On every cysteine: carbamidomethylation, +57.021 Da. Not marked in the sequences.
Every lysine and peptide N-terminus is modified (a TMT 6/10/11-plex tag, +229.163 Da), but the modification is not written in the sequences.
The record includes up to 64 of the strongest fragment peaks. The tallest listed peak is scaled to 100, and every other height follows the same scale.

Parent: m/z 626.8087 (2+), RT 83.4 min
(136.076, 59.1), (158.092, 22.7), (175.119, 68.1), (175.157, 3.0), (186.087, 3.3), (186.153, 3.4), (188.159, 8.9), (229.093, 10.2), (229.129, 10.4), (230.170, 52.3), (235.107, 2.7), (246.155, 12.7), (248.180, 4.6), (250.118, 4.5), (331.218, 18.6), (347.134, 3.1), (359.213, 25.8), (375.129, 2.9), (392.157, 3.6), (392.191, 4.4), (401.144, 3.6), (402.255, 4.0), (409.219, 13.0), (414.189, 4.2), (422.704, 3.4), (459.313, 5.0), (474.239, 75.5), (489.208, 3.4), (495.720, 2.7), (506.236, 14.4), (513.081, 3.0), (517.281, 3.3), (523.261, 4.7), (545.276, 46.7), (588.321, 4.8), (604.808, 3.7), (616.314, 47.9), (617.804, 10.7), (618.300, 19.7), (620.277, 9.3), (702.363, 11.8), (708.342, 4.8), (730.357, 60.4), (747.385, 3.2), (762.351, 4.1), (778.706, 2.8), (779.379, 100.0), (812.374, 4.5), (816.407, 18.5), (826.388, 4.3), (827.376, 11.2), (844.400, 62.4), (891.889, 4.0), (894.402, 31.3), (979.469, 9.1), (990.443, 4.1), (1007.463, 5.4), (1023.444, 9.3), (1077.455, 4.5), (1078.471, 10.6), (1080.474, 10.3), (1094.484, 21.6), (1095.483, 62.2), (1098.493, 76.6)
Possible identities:
1) EDAANNYAR [very strong]
PTMs: only the fixed ones
Chemical formula: C49[13C]4H82N15[15N]O19
Precursor error: -1.5 ppm
Matched intensity: 76%
Bond coverage: 8 of 8
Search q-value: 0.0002
Order not shown by the fragments: none
Peak annotations: 779.379 y7; 474.239 b2; 175.119 y1; 844.400 b6; 730.357 b5; 136.076 imm. Y; 230.170 whole tag; 616.314 b4; 545.276 b3; 894.402 y8; 359.213 b1; 158.092 y1-NH3; 618.300 parent-NH3^2+; 331.218 a1; 816.407 a6; 506.236 y4-NH3; 409.219 y3; 246.155 y2; 702.363 a5; 827.376 b6-NH3; 617.804 parent-H2O^2+; 229.129 y2-NH3; 229.093 NN internal; 620.277 y5-NH3; 979.469 a7; 1007.463 b7; 588.321 a4; 708.342 y6; 523.261 y4; 392.191 y3-NH3; 826.388 b6-H2O; 990.443 b7-NH3; 762.351 y7-NH3; 392.157 NNY internal; 186.087 AN internal; 517.281 a3; 235.107 YA internal

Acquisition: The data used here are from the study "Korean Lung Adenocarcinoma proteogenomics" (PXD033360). The material is from Homo sapiens. Experimental condition: material: lung tissue; clinical group: never-smoker lung adenocarcinoma without EGFR or ALK alteration; extract: tryptic peptides, high-pH reversed-phase fraction, global proteome; fraction: 13. Digestion enzyme: trypsin. Spectra from Q Exactive, fragmentation method HCD.